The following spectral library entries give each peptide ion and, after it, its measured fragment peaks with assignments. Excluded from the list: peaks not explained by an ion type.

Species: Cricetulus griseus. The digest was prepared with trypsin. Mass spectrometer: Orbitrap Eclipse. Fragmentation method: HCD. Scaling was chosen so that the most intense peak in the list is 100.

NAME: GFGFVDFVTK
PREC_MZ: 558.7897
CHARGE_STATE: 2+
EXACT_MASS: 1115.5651
          mz    INTENSITY   Annotation
--------------------------------------
     120.081           92        Imm-F
     129.102           56      y_1-H2O
     130.086            5      y_1-NH3
     147.113            9          y_1
     177.102          100          a_2
     187.089            3      b_2-H2O
     205.096           30          b_2
     248.162           12          y_2
     262.118           14          b_3
     347.230            5          y_3
     362.172            5     int(FVD)
     494.302            5          y_4
     549.788            7 parent-H2O(2+)
     609.324           17          y_5
     708.393           26          y_6
     855.470           10          y_7
     912.472           42          y_8
Conf.: 99%

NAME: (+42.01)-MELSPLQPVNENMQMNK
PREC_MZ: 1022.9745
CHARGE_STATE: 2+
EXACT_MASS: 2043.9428
          mz    INTENSITY   Annotation
--------------------------------------
     174.058           15          b_1
     183.149            7   int(PL-CO)
     201.122            3      int(LS)
     211.144            9      int(PL)
     226.120            3      int(QP)
     261.156            7          y_2
     303.101           29          b_2
     312.156            9 int(ELS-H2O)
     330.168            5     int(ELS)
     339.202           38     int(PLQ)
     388.190            7          a_3
     392.193            3          y_3
     416.185           28          b_3
     426.234            9    int(SPLQ)
     485.208            9      b_4-H2O
     503.217           23          b_4
     520.252            6          y_4
     657.801            8 y_11-H2O(2+)
     713.363            3          b_6
     763.370            4 y_13-NH3(2+)
     765.334            8          y_6
     771.878           14     y_13(2+)
     806.369            4 y_14-H2O(2+)
     815.378            5     y_14(2+)
     894.392            5          y_7
    1008.414           12          y_8
    1014.472            4 parent-NH3(2+)
    1186.529            4     y_10-H2O
    1187.512            9     y_10-NH3
    1204.543          100         y_10
    1314.589            3     y_11-H2O
    1315.574           10     y_11-NH3
    1332.613            8         y_11
    1445.700            4         y_12
    1525.709            4         b_13
    1542.731           34         y_13
    1629.775            8         y_14
Conf.: 99%

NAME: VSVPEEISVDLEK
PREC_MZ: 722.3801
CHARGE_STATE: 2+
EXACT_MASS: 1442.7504
          mz    INTENSITY   Annotation
--------------------------------------
     159.111            5          a_2
     169.097            6      b_2-H2O
     187.107           16          b_2
     268.165           19      b_3-H2O
     276.155            4          y_2
     356.144           16     int(PEE)
     389.239            5          y_3
     469.228            9    int(PEEI)
     504.269            7          y_4
     570.794            5 y_10-H2O(2+)
     579.797          100     y_10(2+)
     603.338            4          y_5
     629.339           12     y_11(2+)
     690.366           24          y_6
     803.447           13          y_7
     914.486            3      y_8-H2O
     932.490           21          y_8
    1043.530            3      y_9-H2O
    1061.529           14          y_9
    1158.585           83         y_10
    1344.700            4         y_12
Conf.: 99%

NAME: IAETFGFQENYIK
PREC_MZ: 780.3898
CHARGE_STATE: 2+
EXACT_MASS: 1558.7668
          mz    INTENSITY   Annotation
--------------------------------------
     157.133           37          a_2
     173.091            6   int(AE-CO)
     185.128           68          b_2
     201.087           14      int(AE)
     203.102            6   int(ET-CO)
     213.088           16  int(ET-H2O)
     221.129           11   int(TF-CO)
     231.097            7      int(ET)
     249.122            6      int(TF)
     258.109            5      int(QE)
     260.196           11          y_2
     284.125           12 int(AET-H2O)
     302.135           10     int(AET)
     314.173           22          b_3
     397.209            8      b_4-H2O
     415.223           15          b_4
     423.264            7          y_3
     537.302           14          y_4
     544.278            5      b_5-H2O
     573.289           10      y_9(2+)
     666.348           20          y_5
     715.345            5 y_12-NH3(2+)
     777.372           12      y_6-NH3
     794.403           22          y_6
     941.460           26          y_7
     998.490          100          y_8
    1128.550            6      y_9-NH3
    1145.563           58          y_9
    1246.610           39         y_10
    1358.643            6     y_11-NH3
    1375.648           32         y_11
    1446.694           17         y_12
Conf.: 99%

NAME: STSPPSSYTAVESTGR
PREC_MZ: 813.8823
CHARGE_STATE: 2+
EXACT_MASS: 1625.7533
          mz    INTENSITY   Annotation
--------------------------------------
     157.097            5   int(SP-CO)
     171.076            3      b_2-H2O
     185.092            4      int(SP)
     258.108            4      b_3-H2O
     282.145            2     int(SPP)
     420.220            2          y_4
     549.262            3          y_5
     627.800            7     y_12(2+)
     648.330            2          y_6
     667.325            4 y_13-H2O(2+)
     667.817            1 y_13-NH3(2+)
     676.326          100     y_13(2+)
     710.837            3 y_14-H2O(2+)
     719.368            3          y_7
     719.842            5     y_14(2+)
     820.414            6          y_8
     983.478            5          y_9
    1070.507            5         y_10
    1157.535            4         y_11
    1254.593           21         y_12
    1351.647            5         y_13
    1438.683            1         y_14
Conf.: 99%